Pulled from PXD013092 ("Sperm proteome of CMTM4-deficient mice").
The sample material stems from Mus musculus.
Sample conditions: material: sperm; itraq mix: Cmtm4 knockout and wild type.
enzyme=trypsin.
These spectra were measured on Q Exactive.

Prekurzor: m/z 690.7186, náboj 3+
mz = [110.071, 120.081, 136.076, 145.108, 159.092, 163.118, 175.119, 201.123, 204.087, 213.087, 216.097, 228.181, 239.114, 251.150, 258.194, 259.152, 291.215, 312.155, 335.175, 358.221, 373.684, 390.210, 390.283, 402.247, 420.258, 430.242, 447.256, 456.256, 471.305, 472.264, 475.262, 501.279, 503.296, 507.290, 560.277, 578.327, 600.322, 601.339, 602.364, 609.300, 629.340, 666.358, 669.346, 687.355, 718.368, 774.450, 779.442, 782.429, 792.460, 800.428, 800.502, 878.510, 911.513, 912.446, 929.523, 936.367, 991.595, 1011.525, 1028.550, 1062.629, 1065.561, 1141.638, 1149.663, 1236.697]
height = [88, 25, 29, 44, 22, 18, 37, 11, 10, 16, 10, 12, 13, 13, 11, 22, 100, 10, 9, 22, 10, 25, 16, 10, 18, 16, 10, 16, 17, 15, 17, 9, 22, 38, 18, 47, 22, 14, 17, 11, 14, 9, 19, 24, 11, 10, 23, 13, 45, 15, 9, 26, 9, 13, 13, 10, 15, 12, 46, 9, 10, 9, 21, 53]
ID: (+144.10)-NVNQSLLDLHTLASEK(+144.10) [99%]
Mods: an iTRAQ 4-plex tag on the N-terminus and an iTRAQ 4-plex tag on K16; Monoisotopic mass: 2069.1361 Da; Precursor mass error: -1.0 ppm; Matched intensity: 52%; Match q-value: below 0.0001; Source protein: Ferritin, mitochondrial (Ftmt, Q9D5H4); Location: 165-180; Organism: Mus musculus; Measured neutral mass: 2069.134 Da; Stretches of unproven order: L6-D8, T11-L12
Matched peaks: 291.215 y1 | 420.258 y2 | 507.290 y3 | 578.327 y4 | 792.460 y6 | 929.523 y7 | 259.152 b1 | 358.221 b2 | 472.264 b3 | 600.322 b4 | 687.355 b5 | 1028.550 b8 | 1141.638 b9 | 782.429 b13^2 | 402.247 y2-18 | 774.450 y6-18 | 911.513 y7-18 | 456.256 y7-18^2 | 669.346 b5-18 | 1011.525 b8-17 | 201.123 internal SL | 216.097 internal QS | 239.114 internal HT | 251.150 internal LH | 110.071 Imm-H | 145.108 cleaved tag